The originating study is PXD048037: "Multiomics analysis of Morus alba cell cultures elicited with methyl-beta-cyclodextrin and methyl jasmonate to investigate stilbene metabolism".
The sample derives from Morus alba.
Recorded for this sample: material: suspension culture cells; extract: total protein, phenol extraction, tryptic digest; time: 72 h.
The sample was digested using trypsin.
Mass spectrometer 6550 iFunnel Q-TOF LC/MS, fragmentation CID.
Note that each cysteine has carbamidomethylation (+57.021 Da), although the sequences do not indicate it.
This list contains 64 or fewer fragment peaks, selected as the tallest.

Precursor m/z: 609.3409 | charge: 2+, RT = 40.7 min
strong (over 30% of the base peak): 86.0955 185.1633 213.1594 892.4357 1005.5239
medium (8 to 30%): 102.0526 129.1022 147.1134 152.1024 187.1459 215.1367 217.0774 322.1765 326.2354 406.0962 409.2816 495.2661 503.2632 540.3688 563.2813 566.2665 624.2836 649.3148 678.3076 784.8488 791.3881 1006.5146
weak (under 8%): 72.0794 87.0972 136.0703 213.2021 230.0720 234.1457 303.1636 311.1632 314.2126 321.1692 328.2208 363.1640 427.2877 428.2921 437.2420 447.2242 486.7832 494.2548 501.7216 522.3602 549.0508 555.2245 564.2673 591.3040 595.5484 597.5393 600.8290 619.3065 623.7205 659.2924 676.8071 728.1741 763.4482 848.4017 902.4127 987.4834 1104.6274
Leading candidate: IVLTIDNQSSK [very strong]
PTMs: none | Calculated mass: 1216.6663 Da | Precursor mass error: +0.8 ppm | Bond coverage: 7 of 10 | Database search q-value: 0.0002 | Precursor neutral mass: 1216.667 Da | Stretches of unproven order: I1-V2, N7-S9
Annotated peaks: 72.0794 V immonium, 86.0955 L/I immonium, 87.0972 L/I immonium 13C, 129.1022 y_1-H2O, 147.1134 y_1, 185.1633 a_2, 187.1459 int(LT-CO), 213.1594 b_2, 215.1367 int(LT), 234.1457 y_2, 303.1636 y_3-H2O, 328.2208 int(LTI), 409.2816 b_4-H2O, 427.2877 b_4, 494.2548 y_9-H2O²⁺, 503.2632 y_9²⁺, 522.3602 b_5-H2O, 540.3688 b_5, 563.2813 y_5, 600.8290 parent-NH3²⁺, 678.3076 y_6, 791.3881 y_7, 892.4357 y_8, 1005.5239 y_9